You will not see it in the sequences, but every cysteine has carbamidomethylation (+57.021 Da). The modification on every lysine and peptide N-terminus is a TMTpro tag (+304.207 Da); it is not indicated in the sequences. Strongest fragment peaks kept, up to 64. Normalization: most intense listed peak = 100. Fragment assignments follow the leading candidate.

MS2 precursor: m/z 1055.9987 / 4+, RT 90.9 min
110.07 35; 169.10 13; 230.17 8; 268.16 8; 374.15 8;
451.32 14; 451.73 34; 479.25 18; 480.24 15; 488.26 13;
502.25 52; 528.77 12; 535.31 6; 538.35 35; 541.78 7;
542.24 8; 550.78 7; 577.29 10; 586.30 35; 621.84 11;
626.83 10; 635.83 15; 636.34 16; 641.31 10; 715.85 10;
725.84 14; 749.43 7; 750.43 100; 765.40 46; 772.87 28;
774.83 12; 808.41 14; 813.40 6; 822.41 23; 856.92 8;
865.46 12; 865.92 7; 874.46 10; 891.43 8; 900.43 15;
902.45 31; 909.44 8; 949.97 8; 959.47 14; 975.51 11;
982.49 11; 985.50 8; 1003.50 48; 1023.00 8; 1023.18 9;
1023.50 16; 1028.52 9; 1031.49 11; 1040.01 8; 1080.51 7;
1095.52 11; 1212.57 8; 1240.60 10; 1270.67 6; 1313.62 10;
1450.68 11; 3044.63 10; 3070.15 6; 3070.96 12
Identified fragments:
- 451.32: y1+
- 538.35: y2+
- 750.43: y4+
- 865.46: y5+
- 1028.52: y6+
- 774.83: y10++
- 1031.49: y15++
- 535.31: b2+
- 765.40: b4+
- 902.45: b5+
- 451.73: b5++
- 1003.50: b6+
- 502.25: b6++
- 550.78: b7++
- 586.30: b8++
- 1270.67: b9+
- 635.83: b9++
- 715.85: b10++
- 772.87: b11++
- 822.41: b12++
- 865.92: b13++
- 909.44: b14++
- 1023.00: b16++
- 1080.51: b17++
- 1212.57: y8-H3PO4+
- 1313.62: y9-H3PO4+
- 1450.68: y10-H3PO4+
- 725.84: y10-H3PO4++
- 982.49: y15-H3PO4++
- 1040.01: y16-H3PO4++
- 1240.60: y20-H3PO4++
- 985.50: b6-H2O+
- 541.78: b7-H2O++
- 577.29: b8-H2O++
- 626.83: b9-H2O++
- 813.40: b12-H2O++
- 856.92: b13-H2O++
- 900.43: b14-H2O++
- 949.97: b15-H2O++
- 874.46: a5+
- 975.51: a6+
- 169.10: PA internal
- 268.16: PAV internal
- 374.15: VCN internal
- 542.24: PAVCN internal
- 641.31: PAVCNV internal
- 110.07: immonium H
- 1023.50: b16++ isotope
Suggested sequence: TETEHTPAVCNVSSVQN[Deamidated]GIMLVHTDS[Phospho]YDPDSK, fairly confident
Molecular formula: C163[13C]14H281N42[15N]4O66PS2; Monoisotopic mass: 4219.9576 Da; Mass error: +1.9 ppm; Explained intensity: 82%; Bond coverage: 20 of 31; Source protein: E3 ubiquitin-protein ligase Praja-2 (Pja2, Q80U04); Location: 142-173; Measured neutral mass: 4219.966 Da

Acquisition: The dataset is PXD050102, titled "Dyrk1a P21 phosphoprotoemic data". Sample from Mus musculus. Conditions of this sample: material: whole brain; time: postnatal day 21; extract: phosphopeptide immunoaffinity enrichment. Peptides were generated by digestion with trypsin. Instrument: Orbitrap Fusion (fragmentation by HCD).